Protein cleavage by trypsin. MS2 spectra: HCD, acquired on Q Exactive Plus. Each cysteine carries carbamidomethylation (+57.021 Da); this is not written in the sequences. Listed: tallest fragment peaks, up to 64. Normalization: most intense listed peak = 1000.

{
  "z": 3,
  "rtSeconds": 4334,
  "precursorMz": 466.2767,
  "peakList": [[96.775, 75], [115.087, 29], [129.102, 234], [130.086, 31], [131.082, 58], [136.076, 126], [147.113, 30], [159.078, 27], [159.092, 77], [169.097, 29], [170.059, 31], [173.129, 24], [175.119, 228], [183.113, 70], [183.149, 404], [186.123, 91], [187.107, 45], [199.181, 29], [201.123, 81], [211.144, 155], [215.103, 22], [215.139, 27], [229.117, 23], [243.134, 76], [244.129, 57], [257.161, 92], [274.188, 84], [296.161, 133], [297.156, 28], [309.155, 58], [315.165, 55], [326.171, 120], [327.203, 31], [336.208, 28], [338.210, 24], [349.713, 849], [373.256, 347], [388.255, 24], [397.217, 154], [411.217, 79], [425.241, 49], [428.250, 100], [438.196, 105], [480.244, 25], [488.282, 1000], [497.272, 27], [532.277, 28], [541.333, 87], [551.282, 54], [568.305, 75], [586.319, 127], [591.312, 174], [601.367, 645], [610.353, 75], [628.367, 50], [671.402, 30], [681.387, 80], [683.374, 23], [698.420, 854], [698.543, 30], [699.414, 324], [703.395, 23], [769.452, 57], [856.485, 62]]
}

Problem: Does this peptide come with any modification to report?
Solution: No, nothing to report.

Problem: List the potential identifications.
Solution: GKELLSAPLDVVR - 99%

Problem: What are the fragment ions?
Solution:
y4+: 488.28
y6+: 698.42
y6++: 349.71
y5+: 601.37
PL-CO internal: 183.15
y3+: 373.26
y1+: 175.12
PL internal: 211.14
PLD internal: 326.17
b4+: 428.25
y2-NH3+: 257.16
b2+: 186.12
b5+: 541.33
y2+: 274.19
LS internal: 201.12
b7-H2O+: 681.39
EL internal: 243.13
b6-H2O+: 610.35
LS-H2O internal: 183.11
y8+: 856.49
SA-CO internal: 131.08
y7+: 769.45
b3+: 315.17
b6+: 628.37
PLDV internal: 425.24
DV-CO internal: 187.11
b2-NH3+: 169.10
b3-H2O+: 297.16
EL-CO internal: 215.14
SA internal: 159.08
LS-CO internal: 173.13
LD internal: 229.12
DV internal: 215.10

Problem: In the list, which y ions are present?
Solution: y1, y2, y3, y4, y5, y6, y7 and y8.